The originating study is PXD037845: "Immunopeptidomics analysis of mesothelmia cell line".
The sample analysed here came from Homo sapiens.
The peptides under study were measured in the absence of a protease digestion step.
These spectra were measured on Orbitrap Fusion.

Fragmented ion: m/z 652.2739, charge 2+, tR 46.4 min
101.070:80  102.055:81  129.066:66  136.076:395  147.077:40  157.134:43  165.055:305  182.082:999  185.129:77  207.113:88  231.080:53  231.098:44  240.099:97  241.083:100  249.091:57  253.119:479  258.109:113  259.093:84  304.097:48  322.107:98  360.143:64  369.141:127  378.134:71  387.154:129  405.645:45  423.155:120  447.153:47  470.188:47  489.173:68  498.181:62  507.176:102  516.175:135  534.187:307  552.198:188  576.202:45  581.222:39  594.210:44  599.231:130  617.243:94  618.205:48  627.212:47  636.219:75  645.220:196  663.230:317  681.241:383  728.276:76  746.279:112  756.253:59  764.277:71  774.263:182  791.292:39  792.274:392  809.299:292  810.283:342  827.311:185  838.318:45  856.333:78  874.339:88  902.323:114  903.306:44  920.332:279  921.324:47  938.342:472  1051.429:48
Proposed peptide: SSM(ox)TEEEQIAY (99%)
Molecular formula: C53H82N12O24S | Precursor mass error: +3.6 ppm | Explained intensity: 69% | Bonds covered: 8 of 10 | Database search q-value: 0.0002 | Neutral mass: 1302.533 Da | Order not fixed by the main ion series: S1-M3
Assigned peaks: 182.08 [y1], 253.12 [y2], 938.34 [b8], 136.08 [imm(Y)], 792.27 [b7-H2O], 681.24 [b6], 810.28 [b7], 663.23 [b6-H2O], 534.19 [b5-H2O], 920.33 [b8-H2O], 552.20 [b5], 387.15 [internal-EEQ], 369.14 [internal-EEQ-H2O], 423.16 [b4], 258.11 [b3-CH4SO], 507.18 [internal-M(ox)TEE], 241.08 [internal-EE-H2O], 322.11 [b3], 617.24 [b6-CH4SO], 874.34 [b8-CH4SO], 259.09 [internal-EE], 102.06 [imm(E)], 101.07 [imm(Q)], 185.13 [internal-IA], 378.13 [internal-M(ox)TE], 360.14 [internal-TEE], 249.09 [internal-M(ox)T], 231.08 [internal-M(ox)T-H2O], 1051.43 [b9], 304.10 [b3-H2O], 921.32 [b8-NH3], 231.10 [internal-TE], 157.13 [internal-IA-CO], 147.08 [a2]